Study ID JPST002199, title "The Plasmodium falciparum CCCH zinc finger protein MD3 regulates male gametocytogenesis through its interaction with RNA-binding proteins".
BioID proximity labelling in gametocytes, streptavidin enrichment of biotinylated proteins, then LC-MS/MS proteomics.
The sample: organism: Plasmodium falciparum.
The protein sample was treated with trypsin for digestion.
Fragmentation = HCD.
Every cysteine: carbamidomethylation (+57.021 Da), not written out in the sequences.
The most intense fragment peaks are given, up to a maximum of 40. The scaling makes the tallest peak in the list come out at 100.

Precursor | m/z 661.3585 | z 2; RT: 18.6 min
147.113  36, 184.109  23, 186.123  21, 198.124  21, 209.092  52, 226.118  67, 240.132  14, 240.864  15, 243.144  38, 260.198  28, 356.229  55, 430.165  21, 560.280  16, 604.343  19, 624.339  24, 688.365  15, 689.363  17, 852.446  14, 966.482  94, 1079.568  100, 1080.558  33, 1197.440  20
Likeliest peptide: NKINLDEYGKK
Certainty: 0.99
Alternative assignments: none
PTMs: none
Error: -1.0 ppm
Share of listed intensity explained: 63%
Cleavages seen: 6 of 10
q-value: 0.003
Ion assignments:
147.11 y(1) +K
624.34 y(5)
852.45 y(7) +LD
966.48 y(8) +N
1079.57 y(9) +I
604.34 y(10)(2+) +K
243.14 b(2) +NK
356.23 b(3) +I
226.12 b(2)-17
186.12 int. GK